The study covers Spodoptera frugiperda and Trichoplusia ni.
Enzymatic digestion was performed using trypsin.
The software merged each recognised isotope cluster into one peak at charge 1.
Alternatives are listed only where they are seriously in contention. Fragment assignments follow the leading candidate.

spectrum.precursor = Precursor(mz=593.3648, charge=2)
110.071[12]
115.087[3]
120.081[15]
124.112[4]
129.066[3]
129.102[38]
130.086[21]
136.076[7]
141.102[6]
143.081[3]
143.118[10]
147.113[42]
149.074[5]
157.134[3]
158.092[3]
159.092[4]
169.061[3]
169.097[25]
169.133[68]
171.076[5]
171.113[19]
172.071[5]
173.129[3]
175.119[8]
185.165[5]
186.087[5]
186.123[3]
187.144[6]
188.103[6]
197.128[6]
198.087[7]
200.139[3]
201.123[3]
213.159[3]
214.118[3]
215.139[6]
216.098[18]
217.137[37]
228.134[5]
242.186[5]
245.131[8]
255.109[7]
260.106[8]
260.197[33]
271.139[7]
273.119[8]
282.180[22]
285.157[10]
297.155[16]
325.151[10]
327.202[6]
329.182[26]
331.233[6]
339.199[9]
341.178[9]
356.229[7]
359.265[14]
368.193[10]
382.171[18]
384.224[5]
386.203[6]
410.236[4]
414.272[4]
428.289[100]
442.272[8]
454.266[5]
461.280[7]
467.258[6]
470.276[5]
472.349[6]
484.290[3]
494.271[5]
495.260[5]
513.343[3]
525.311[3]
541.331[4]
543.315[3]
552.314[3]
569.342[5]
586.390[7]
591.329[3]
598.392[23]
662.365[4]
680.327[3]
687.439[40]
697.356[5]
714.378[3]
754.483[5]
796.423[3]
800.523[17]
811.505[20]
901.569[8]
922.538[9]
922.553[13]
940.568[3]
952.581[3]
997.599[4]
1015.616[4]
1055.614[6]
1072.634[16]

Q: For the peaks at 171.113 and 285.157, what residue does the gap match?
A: The match is asparagine (N): gap 114.044, residue mass 114.043.

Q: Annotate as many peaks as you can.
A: y1 +K at 147.113, y2 +I at 260.197, y3 +V at 359.265, y4 +I at 472.349, y5 +N at 586.390, y6 +T at 687.439, y7 +I at 800.523, y8 +T at 901.569, y9 +N at 1015.616, y10 +G at 1072.634, b2 +IG at 171.113, b3 +N at 285.157, b4 +T at 386.203, b7 +ITN at 714.378, y1-H2O at 129.102, y1-NH3 at 130.086, y2-H2O at 242.186, y9-H2O at 997.599, y10-NH3 at 1055.614, b4-H2O at 368.193, b7-NH3 at 697.356, a2 at 143.118, int(GNT-H2O) at 255.109, int(GNT) at 273.119, int(NIV) at 327.202, int(NTI) at 329.182

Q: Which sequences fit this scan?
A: IGNTITNIVIK (prob. 99%)

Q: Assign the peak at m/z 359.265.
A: mz=359.265; ion=y3; description=the last 3 residues (VIK), charge 1+

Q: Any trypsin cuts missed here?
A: No, none.

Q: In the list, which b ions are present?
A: b2, b3, b4 and b7.